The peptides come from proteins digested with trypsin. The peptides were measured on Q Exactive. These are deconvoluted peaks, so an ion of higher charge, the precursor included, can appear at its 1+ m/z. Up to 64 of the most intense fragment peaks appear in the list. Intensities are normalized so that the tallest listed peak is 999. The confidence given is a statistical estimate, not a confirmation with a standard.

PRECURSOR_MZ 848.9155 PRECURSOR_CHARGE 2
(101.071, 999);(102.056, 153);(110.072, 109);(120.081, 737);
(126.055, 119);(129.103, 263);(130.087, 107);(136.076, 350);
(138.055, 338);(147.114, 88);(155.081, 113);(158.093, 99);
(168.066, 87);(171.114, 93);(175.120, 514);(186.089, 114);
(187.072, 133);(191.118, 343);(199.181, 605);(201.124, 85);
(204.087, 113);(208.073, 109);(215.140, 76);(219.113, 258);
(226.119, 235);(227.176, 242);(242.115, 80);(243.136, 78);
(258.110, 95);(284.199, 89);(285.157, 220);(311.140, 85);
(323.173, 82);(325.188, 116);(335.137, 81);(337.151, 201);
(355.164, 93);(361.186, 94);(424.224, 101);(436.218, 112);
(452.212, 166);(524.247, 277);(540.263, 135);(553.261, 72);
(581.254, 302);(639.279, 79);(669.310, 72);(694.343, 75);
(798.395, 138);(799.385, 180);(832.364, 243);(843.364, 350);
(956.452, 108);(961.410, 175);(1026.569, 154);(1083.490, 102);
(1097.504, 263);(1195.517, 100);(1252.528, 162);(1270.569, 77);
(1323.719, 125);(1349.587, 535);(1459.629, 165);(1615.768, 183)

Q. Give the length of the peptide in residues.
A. 15 residues long.

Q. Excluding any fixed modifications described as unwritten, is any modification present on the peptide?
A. No, nothing to report.

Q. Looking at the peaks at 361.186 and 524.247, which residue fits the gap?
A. The gap is 163.061, which matches tyrosine (Y), residue mass 163.063.

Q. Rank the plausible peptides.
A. LIEAGEQLGFDYGER (firm)

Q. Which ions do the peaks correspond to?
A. 175.120 (y1 +R); 361.186 (y3 +GE); 524.247 (y4 +Y); 639.279 (y5 +D); 843.364 (y7 +GF); 956.452 (y8 +L); 1270.569 (y11 +GEQ); 227.176 (b2 +LI); 158.093 (y1-NH3); 199.181 (a2); 258.110 (int. EAG); 101.071 (Imm-Q); 102.056 (Imm-E); 120.081 (Imm-F); 136.076 (Imm-Y)

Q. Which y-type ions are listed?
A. y1, y3, y4, y5, y7, y8 and y11.

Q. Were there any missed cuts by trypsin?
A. None present.